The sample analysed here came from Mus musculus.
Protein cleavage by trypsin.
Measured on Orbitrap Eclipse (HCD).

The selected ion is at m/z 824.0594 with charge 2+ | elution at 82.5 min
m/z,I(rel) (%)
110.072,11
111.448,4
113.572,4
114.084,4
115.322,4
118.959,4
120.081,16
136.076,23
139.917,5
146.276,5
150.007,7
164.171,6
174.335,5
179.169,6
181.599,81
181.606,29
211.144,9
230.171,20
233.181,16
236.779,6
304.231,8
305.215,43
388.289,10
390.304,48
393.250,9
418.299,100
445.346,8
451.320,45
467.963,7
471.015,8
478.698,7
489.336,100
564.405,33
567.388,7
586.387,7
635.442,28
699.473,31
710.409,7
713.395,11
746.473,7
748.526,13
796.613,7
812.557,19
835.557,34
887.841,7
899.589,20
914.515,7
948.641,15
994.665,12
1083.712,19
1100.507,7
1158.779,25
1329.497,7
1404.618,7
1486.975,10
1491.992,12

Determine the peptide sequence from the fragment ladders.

With a charge of 2+, the precursor at m/z 824.0594 amounts to 1646.104 Da as a neutral molecule.

We read the y series from the C-terminus, starting from water plus a proton (19.018):
y1 451.320: +432.302 = K(+304.21)
y2 564.405: +113.085 = L/I
y3 635.442: +71.037 = A
y4 748.526: +113.084 = L/I
y5 835.557: +87.031 = S
y6 948.641: +113.084 = L/I
y8 1158.779: +210.138 = perhaps L/I + P (order unknown)
From the end of the y ladder to the whole peptide (MH+): 488.33 = perhaps A + L/I, after taking off the terminal +304.21 (order unknown)

b series, read from the N-terminus, starting from a proton (1.007):
b1 418.299: +417.292 = L/I with the terminal +304.21
b2 489.336: +71.037 = A
b3 586.387: +97.051 = P
b4 699.473: +113.086 = L/I
b5 812.557: +113.084 = L/I
b6 899.589: +87.032 = S
b8 1083.712: +184.123 = perhaps A + L/I (order unknown)
Gap between the last b ion and the whole peptide (MH+, less water): 545.39 = perhaps K(+304.21) + L/I (order unknown)

(+304.21)-LAPLISIALK(+304.21) matches; calculated mass 1646.099 Da. The ladders do not distinguish L from I.

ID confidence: 99%
Fragment matches: internal PL = 211.14; tag ion = 305.22; a1 = 390.30; b1 = 418.30; y1 = 451.32; b2 = 489.34; y2 = 564.41; b3 = 586.39; y3 = 635.44; b4 = 699.47; y4 = 748.53; b5 = 812.56; y5 = 835.56; b6 = 899.59; y6 = 948.64; b7-H2O = 994.67; b8 = 1083.71; y8 = 1158.78